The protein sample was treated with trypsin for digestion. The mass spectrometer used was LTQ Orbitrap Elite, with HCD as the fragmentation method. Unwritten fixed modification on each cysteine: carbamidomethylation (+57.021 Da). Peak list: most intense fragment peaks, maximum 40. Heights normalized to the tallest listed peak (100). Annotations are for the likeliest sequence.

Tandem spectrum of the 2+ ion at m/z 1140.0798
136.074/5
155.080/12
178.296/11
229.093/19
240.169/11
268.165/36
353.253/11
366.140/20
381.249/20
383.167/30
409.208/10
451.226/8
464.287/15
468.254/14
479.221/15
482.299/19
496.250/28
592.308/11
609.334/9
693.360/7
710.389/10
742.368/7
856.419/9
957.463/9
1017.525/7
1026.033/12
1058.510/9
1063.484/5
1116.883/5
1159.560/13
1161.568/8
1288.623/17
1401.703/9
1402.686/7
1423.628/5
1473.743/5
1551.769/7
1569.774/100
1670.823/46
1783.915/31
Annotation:
409.208  y3 +FDK
742.368  y6 +SFV
856.419  y7 +N
957.463  y8 +T
1058.510  y9 +T
1159.560  y10 +T
1401.703  y12 +LE
1569.774  y14 +PA
1670.823  y15 +T
1783.915  y16 +I
1026.033  y19^2 +PGI
229.093  b2 +NN
383.167  b4 +PG
496.250  b5 +I
609.334  b6 +I
710.389  b7 +T
1551.769  y14-18
1017.525  y19-17^2
366.140  b4-17
479.221  b5-17
592.308  b6-17
693.360  b7-17
468.254  a5
155.080  internal-PG
268.165  internal-PGI
381.249  internal-PGII
482.299  internal-PGIIT
ID: NNPGIITPALETTTNSFVFDK, secure, 99%
Theoretical neutral mass: 2278.1481 Da
Precursor error: -1.4 ppm
Intensity explained: 82%
Cleavages seen: 12 of 20
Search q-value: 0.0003
Precursor neutral mass: 2278.145 Da
Order taken from the database: P3-G4, P8-A9, L10-E11, S16-V18, F19-K21